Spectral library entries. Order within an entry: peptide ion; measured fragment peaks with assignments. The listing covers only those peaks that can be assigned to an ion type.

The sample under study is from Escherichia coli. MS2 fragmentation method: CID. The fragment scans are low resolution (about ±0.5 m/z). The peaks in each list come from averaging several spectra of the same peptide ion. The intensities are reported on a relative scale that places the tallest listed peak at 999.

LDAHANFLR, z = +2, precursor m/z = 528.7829
175.20	25 "y1"
229.10	21 "b2"
379.20	359 "y6²⁺"
414.80	999 "y7²⁺"
419.10	23 "b4-H2O"
435.30	32 "y3"
437.10	68 "b4"
438.20	15 "b4 13C"
472.20	180 "y8²⁺"
508.30	85 "b5"
509.20	28 "b5 13C"
519.90	622 "precursor-H2O²⁺"
549.20	178 "y4"
550.20	54 "y4 13C"
620.30	454 "y5"
621.30	137 "y5 13C"
757.40	78 "y6"
758.40	30 "y6 13C"
828.40	50 "y7"
829.50	16 "y7 13C"
882.50	45 "b8"
883.40	15 "b8 13C"
Confidence in the match: 0.99

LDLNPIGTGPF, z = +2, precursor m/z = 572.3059
263.30	87 "y2"
320.20	80 "y3"
421.30	69 "y4"
456.20	598 "b4"
478.20	599 "y5"
479.10	37 "y5 13C"
536.30	50 "b5-NH3"
553.30	113 "b5"
563.30	515 "precursor-H2O²⁺"
591.20	131 "y6"
649.40	201 "b6-NH3"
666.10	746 "b6"
688.20	999 "y7"
706.40	18 "b7-NH3"
723.30	178 "b7"
785.30	31 "y8-NH3"
802.40	92 "y8"
824.20	150 "b8"
863.30	76 "b9-H2O"
897.60	38 "y9-H2O"
915.30	104 "y9"
Confidence in the match: 0.99